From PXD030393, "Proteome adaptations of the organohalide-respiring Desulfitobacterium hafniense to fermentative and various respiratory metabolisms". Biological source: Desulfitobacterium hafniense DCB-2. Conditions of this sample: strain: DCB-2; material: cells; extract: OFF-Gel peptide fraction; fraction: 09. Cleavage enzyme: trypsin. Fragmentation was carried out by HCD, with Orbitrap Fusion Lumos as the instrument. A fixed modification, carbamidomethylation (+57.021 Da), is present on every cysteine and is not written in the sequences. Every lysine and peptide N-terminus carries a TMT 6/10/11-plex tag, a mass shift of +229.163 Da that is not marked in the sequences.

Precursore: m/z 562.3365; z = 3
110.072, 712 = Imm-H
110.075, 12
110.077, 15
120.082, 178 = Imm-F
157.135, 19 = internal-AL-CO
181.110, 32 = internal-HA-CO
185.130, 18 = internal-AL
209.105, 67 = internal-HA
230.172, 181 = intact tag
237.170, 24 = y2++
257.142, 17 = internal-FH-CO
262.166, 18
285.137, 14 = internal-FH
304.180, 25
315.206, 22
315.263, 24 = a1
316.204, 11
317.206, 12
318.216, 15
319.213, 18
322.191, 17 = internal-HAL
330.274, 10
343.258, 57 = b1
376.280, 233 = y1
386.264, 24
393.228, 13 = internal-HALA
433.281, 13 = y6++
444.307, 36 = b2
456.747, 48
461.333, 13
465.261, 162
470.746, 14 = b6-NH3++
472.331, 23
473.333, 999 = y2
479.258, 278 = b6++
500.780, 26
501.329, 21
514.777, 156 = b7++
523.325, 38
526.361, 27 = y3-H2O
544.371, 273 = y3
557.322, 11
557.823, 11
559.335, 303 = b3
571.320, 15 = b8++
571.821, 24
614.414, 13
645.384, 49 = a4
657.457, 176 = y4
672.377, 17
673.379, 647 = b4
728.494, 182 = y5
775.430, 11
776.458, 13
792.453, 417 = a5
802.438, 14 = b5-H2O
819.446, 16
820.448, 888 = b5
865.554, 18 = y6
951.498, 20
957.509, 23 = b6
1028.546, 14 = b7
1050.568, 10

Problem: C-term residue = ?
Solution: Lysine (K).

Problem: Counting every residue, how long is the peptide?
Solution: Number of residues: 11.

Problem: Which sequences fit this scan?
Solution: LTDNFHALAPK
Certainty: 99%
Not ruled out: none

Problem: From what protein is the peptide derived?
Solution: Serine/threonine protein kinase (Dhaf_2036, B8FRF8), residues 192 to 202.

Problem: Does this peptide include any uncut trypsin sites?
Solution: Missed sites: 0.

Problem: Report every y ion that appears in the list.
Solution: y1, y2, y3, y4, y5 and y6.

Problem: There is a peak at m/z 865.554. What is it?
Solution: The ion at m/z 865.554 is y6, corresponding to the last 6 residues (HALAPK), charge 1+.